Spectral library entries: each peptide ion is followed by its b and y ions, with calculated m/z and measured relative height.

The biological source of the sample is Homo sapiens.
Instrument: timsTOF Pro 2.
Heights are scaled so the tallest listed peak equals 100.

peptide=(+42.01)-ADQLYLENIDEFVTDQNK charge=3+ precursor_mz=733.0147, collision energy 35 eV
357.140 50 b3
389.214 34 y3
426.217 30 y7^2+
470.225 71 b4
504.241 49 y4
605.289 100 y5
633.288 49 b5
704.357 34 y6
746.372 34 b6
851.426 52 y7
864.410 49 y14^2+
875.415 44 b7
980.468 39 y8
1095.495 45 y9
1102.542 20 b9
1451.665 37 y12

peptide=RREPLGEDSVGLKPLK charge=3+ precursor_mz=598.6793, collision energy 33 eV
357.250 44 y3
419.730 57 b7^2+
477.244 11 b8^2+
485.345 37 y4
598.805 88 b11^2+
655.347 100 b12^2+
655.450 42 y6
719.394 34 b13^2+
1142.642 36 y11

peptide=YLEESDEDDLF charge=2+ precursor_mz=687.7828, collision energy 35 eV
406.197 98 b3
535.240 61 b4
622.272 100 b5
866.341 69 b7
981.368 72 b8
1096.395 30 b9
1098.411 47 y9
1209.479 41 b10
1211.495 82 y10

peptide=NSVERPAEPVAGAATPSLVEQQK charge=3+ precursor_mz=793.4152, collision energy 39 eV
301.151 26 b3
430.193 62 b4
442.217 70 b8^2+
464.759 64 y8^2+
490.743 52 b9^2+
532.273 43 y4
540.278 50 b10^2+
575.796 46 b11^2+
586.294 36 b5
604.307 30 b12^2+
631.341 36 y5
639.826 100 b13^2+
675.344 84 b14^2+
725.868 59 b15^2+
744.425 23 y6
754.384 30 b7
831.457 35 y7
883.427 36 b8
928.510 47 y8
1029.557 61 y9
1079.548 28 b10
1100.595 33 y10
1150.585 42 b11
1207.607 43 b12
1228.653 31 y12
1349.681 9 b14
1450.729 22 b15

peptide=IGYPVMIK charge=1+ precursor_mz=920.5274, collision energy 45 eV
334.176 77 b3
391.237 100 y3
530.297 45 b5
587.359 45 y5
661.338 73 b6
750.422 57 y6
774.422 44 b7
807.443 34 y7

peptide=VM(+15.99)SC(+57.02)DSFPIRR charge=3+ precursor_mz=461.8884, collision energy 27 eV
334.143 16 b3
344.716 28 y5^2+
388.232 29 y6^2+
444.304 18 y3
445.746 38 y7^2+
494.174 24 b4
525.761 39 y8^2+
541.357 19 y4
569.277 100 y9^2+
642.795 24 y10^2+
775.457 17 y6
890.484 18 y7

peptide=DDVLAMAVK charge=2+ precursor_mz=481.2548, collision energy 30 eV
231.061 58 b2
317.218 61 y3
330.130 42 b3
448.259 55 y4
519.296 83 y5
632.380 100 y6
731.448 73 y7
846.475 42 y8